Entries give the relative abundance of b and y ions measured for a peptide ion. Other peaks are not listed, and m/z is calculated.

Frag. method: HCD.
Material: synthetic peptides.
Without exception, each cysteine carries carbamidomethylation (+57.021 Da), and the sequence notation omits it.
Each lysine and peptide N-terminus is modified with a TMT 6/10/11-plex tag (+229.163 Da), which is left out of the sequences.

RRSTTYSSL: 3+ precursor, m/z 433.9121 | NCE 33
132.102:100.0 (y1+)
219.134:59.7 (y2+)
271.690:7.5 (b2++)
365.730:1.5 (b4++)
416.254:17.9 (b5++)
497.785:55.2 (b6++)
541.301:76.1 (b7++)
584.817:68.7 (b8++)

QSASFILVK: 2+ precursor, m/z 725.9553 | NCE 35
358.229:70.0 (b1+)
376.276:100.0 (y1+)
445.261:37.0 (b2+)
475.344:53.0 (y2+)
516.298:34.0 (b3+)
588.428:62.0 (y3+)
603.330:41.0 (b4+)
701.512:25.0 (y4+)
750.398:62.0 (b5+)
848.581:13.0 (y5+)
863.482:51.0 (b6+)
935.613:17.0 (y6+)
976.567:40.0 (b7+)
1006.650:7.0 (y7+)
1075.635:21.0 (b8+)
1093.682:22.0 (y8+)

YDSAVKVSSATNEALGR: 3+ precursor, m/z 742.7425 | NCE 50
173.116:2.0 (y3++)
175.119:100.0 (y1+)
232.140:25.0 (y2+)
345.224:10.0 (y3+)
393.234:26.0 (b1+)
416.262:41.0 (y4+)
508.260:92.0 (b2+)
545.304:9.0 (y5+)
561.832:30.0 (b6++)
595.292:65.0 (b3+)
611.366:10.0 (b7++)
654.882:6.0 (b8++)
659.347:10.0 (y6+)
666.330:64.0 (b4+)
698.398:15.0 (b9++)
733.916:4.0 (b10++)
760.395:8.0 (y7+)
765.398:37.0 (b5+)
784.440:17.0 (b11++)
831.432:10.0 (y8+)
841.462:5.0 (b12++)
918.464:10.0 (y9+)
1005.496:16.0 (y10+)
1104.564:13.0 (y11+)

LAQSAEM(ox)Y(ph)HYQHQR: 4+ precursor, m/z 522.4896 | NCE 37
175.119:25.0 (y1+)
220.622:2.0 (y3++)
303.178:23.0 (y2+)
343.254:62.0 (b1+)
366.183:5.0 (y5++)
414.291:100.0 (b2+)
434.712:17.0 (y6++)
440.236:31.0 (y3+)
486.859:2.0 (y10+++)
542.350:48.0 (b3+)
556.227:16.0 (y7++)
568.295:27.0 (y4+)
629.382:28.0 (b4+)
629.745:15.0 (y8++)
694.266:8.0 (y9++)
700.419:5.0 (b5+)
729.785:8.0 (y10++)
731.358:28.0 (y5+)
773.301:8.0 (y11++)
829.462:2.0 (b6+)
868.417:12.0 (y6+)
1111.447:5.0 (y7+)

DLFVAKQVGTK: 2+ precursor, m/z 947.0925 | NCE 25
345.197:12.0 (b1+)
376.276:15.0 (y1+)
458.281:8.0 (b2+)
477.323:7.0 (y2+)
534.345:29.0 (y3+)
559.869:4.0 (y6++)
605.350:14.0 (b3+)
633.413:12.0 (y4+)
644.921:5.0 (y8++)
680.424:8.0 (b8++)
704.418:18.0 (b4+)
718.456:5.0 (y9++)
759.458:6.0 (b10++)
761.472:14.0 (y5+)
774.997:100.0 (y10++)
1118.730:13.0 (y6+)
1132.713:14.0 (b6+)
1189.767:21.0 (y7+)
1260.772:12.0 (b7+)
1288.835:12.0 (y8+)
1359.840:21.0 (b8+)
1435.904:6.0 (y9+)
1517.909:6.0 (b10+)
1548.988:7.0 (y10+)

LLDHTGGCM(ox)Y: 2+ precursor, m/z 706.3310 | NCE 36
182.081:3.0 (y1+)
329.117:11.0 (y2+)
343.254:14.0 (b1+)
405.240:18.0 (b5++)
433.750:13.0 (b6++)
456.338:10.0 (b2+)
462.261:41.0 (b7++)
489.147:3.0 (y3+)
542.276:23.0 (b8++)
571.365:100.0 (b3+)
615.794:3.0 (b9++)
708.424:34.0 (b4+)
809.472:11.0 (b5+)
866.493:10.0 (b6+)
923.515:12.0 (b7+)
1083.545:3.0 (b8+)

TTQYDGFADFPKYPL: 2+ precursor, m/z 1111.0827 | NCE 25
229.155:3.0 (y2+)
331.218:6.0 (b1+)
392.218:2.0 (y3+)
432.266:4.0 (b2+)
560.324:7.0 (b3+)
723.387:6.0 (b4+)
749.476:2.0 (y4+)
838.414:37.0 (b5+)
846.529:21.0 (y5+)
895.454:2.0 (y13++)
915.477:33.0 (b12++)
993.597:38.0 (y6+)
997.009:100.0 (b13++)
1042.504:6.0 (b7+)
1045.535:4.0 (b14++)
1108.624:5.0 (y7+)
1113.541:5.0 (b8+)
1179.661:4.0 (y8+)
1228.568:33.0 (b9+)
1375.637:10.0 (b10+)
1383.751:17.0 (y10+)
1498.778:2.0 (y11+)
1661.841:1.0 (y12+)

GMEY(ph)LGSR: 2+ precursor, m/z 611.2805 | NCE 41
175.119:83.0 (y1+)
262.151:26.0 (y2+)
287.192:26.0 (b1+)
319.172:20.0 (y3+)
418.232:29.0 (b2+)
432.257:13.0 (y4+)
547.275:100.0 (b3+)
675.286:12.0 (y5+)
790.304:61.0 (b4+)
804.329:3.0 (y6+)
903.388:14.0 (b5+)
935.369:6.0 (y7+)
960.410:15.0 (b6+)

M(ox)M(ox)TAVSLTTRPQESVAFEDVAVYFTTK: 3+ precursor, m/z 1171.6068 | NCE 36
376.276:75.3 (y1+)
377.206:14.0 (b1+)
477.323:51.6 (y2+)
524.241:3.2 (b2+)
578.371:65.6 (y3+)
677.357:5.4 (b10++)
696.326:4.3 (b4+)
725.440:68.8 (y4+)
795.394:5.4 (b5+)
854.434:3.2 (b13++)
882.426:4.3 (b6+)
888.503:100.0 (y5+)
897.950:3.2 (b14++)
947.484:5.4 (b15++)
983.003:8.6 (b16++)
987.571:38.7 (y6+)
995.510:4.3 (b7+)
1056.537:4.3 (b17++)
1058.608:40.9 (y7+)
1157.677:59.1 (y8+)
1178.572:17.2 (b19++)
1209.131:12.9 (y19++)
1228.106:5.4 (b20++)
1259.655:8.6 (y20++)
1263.625:9.7 (b21++)
1272.704:34.4 (y9+)
1313.159:4.3 (b22++)
1316.197:8.6 (y21++)
1359.713:18.3 (y22++)
1401.746:9.7 (y10+)
1409.247:8.6 (y23++)
1444.766:25.8 (y24++)
1495.290:8.6 (y25++)
1548.815:5.4 (y11+)
1569.272:4.3 (b26++)
1578.818:10.8 (b12+)
1619.852:11.8 (y12+)
1805.952:5.4 (y14+)

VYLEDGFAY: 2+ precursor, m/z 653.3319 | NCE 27
182.081:19.0 (y1+)
253.118:21.0 (y2+)
329.239:2.0 (b1+)
492.302:4.0 (b2+)
605.386:11.0 (b3+)
734.429:14.0 (b4+)
849.456:10.0 (b5+)
906.477:100.0 (b6+)
1053.545:51.0 (b7+)
1124.583:20.0 (b8+)

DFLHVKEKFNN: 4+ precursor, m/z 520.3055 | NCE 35
133.061:6.0 (y1+)
247.104:3.0 (y2+)
345.197:40.0 (b1+)
371.708:54.0 (b4++)
400.250:18.0 (b6+++)
443.264:17.0 (b7+++)
491.957:12.0 (y8+++)
492.266:50.0 (b2+)
562.350:29.0 (b8+++)
599.871:4.0 (b6++)
605.350:100.0 (b3+)
611.373:24.0 (b9+++)
619.369:54.0 (y6++)
649.387:11.0 (b10+++)
664.392:6.0 (b7++)
668.903:62.0 (y7++)
737.433:13.0 (y8++)
742.409:13.0 (b4+)
751.430:6.0 (y4+)
880.473:10.0 (y5+)

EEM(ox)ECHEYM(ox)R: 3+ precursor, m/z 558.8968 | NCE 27
175.119:22.0 (y1+)
322.154:6.0 (y2+)
376.163:34.0 (y5++)
456.179:100.0 (y6++)
485.218:54.0 (y3+)
488.255:19.0 (b2+)
531.215:72.0 (b6++)
594.218:11.0 (y8++)
595.736:59.0 (b7++)
614.260:65.0 (y4+)
635.291:21.0 (b3+)
658.739:8.0 (y9++)
677.268:23.0 (b8++)
750.786:17.0 (b9++)
751.319:53.0 (y5+)
764.333:65.0 (b4+)
924.364:21.0 (b5+)

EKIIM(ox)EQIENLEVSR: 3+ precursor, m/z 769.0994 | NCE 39
175.119:55.0 (y1+)
262.151:15.0 (y2+)
358.739:68.0 (b2++)
359.213:24.0 (b1+)
361.219:45.0 (y3+)
415.281:100.0 (b3++)
471.823:87.0 (b4++)
490.262:16.0 (y4+)
545.341:10.0 (b5++)
603.346:16.0 (y5+)
609.862:15.0 (b6++)
673.891:29.0 (b7++)
716.471:16.0 (b2+)
717.389:42.0 (y6+)
730.433:5.0 (b8++)
794.955:8.0 (b9++)
829.555:11.0 (b3+)
846.432:42.0 (y7+)
851.976:7.0 (b10++)
942.639:5.0 (b4+)
959.516:24.0 (y8+)
1087.574:13.0 (y9+)
1216.617:11.0 (y10+)

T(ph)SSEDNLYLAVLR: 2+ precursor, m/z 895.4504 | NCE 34
175.119:93.0 (y1+)
288.203:18.0 (y2+)
387.271:21.0 (y3+)
411.184:60.0 (b1+)
458.309:24.0 (y4+)
498.216:8.0 (b2+)
571.393:21.0 (y5+)
714.291:5.0 (b4+)
734.456:35.0 (y6+)
829.318:33.0 (b5+)
943.361:18.0 (b6+)
961.583:100.0 (y8+)
1056.445:27.0 (b7+)
1076.610:26.0 (y9+)
1205.652:14.0 (y10+)
1219.508:13.0 (b8+)
1292.684:26.0 (y11+)
1379.717:86.0 (y12+)
1403.629:8.0 (b10+)
1502.698:8.0 (b11+)
1615.782:4.0 (b12+)